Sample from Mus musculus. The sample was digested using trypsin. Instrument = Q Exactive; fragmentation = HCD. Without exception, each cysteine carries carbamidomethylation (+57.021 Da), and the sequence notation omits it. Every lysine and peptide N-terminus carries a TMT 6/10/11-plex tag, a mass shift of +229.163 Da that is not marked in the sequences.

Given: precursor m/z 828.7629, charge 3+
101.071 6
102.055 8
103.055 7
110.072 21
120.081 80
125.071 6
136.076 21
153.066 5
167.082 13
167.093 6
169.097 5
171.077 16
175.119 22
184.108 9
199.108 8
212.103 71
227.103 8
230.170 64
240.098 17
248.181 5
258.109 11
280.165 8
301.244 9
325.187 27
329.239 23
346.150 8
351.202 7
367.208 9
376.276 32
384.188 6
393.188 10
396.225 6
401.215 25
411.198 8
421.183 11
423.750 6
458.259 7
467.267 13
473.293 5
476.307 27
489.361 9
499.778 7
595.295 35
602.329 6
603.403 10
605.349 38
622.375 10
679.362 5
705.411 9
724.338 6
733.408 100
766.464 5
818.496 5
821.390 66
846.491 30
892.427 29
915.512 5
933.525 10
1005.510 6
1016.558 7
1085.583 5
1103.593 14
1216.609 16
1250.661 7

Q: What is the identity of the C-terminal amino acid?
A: Arginine, symbol R.

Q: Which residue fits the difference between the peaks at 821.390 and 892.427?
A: The gap comes to 71.037. The residue that fits is alanine (A), residue mass 71.037.

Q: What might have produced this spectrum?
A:
1) VFEQISTSFPNLAPEGHPER [99%]

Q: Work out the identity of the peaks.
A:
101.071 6 immonium Q
102.055 8 immonium E
103.055 7 none
110.072 21 immonium H
120.081 80 immonium F
125.071 6 none
136.076 21 none
153.066 5 none
167.082 13 none
167.093 6 none
169.097 5 int(AP)
171.077 16 none
175.119 22 y1
184.108 9 int(PN-CO)
199.108 8 int(PE-CO)
212.103 71 int(PN)
227.103 8 int(PE)
230.170 64 intact tag
240.098 17 int(EQ-H2O)
248.181 5 none
258.109 11 int(EQ)
280.165 8 none
301.244 9 a1
325.187 27 int(PNL)
329.239 23 b1
346.150 8 none
351.202 7 none
367.208 9 none
376.276 32 none
384.188 6 y3-NH3
393.188 10 none
396.225 6 int(PNLA)
401.215 25 y3
411.198 8 y7++
421.183 11 int(PEGH)
423.750 6 none
458.259 7 none
467.267 13 none
473.293 5 none
476.307 27 b2
489.361 9 none
499.778 7 none
595.295 35 y5
602.329 6 none
603.403 10 none
605.349 38 b3
622.375 10 none
679.362 5 none
705.411 9 a4
724.338 6 y6
733.408 100 b4
766.464 5 none
818.496 5 a5
821.390 66 y7
846.491 30 b5
892.427 29 y8
915.512 5 b6-H2O
933.525 10 b6
1005.510 6 y9
1016.558 7 b7-H2O
1085.583 5 none
1103.593 14 b8-H2O
1216.609 16 y11
1250.661 7 b9-H2O

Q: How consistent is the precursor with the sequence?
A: Since the calculated m/z is 828.7622, the error works out to +0.8 ppm.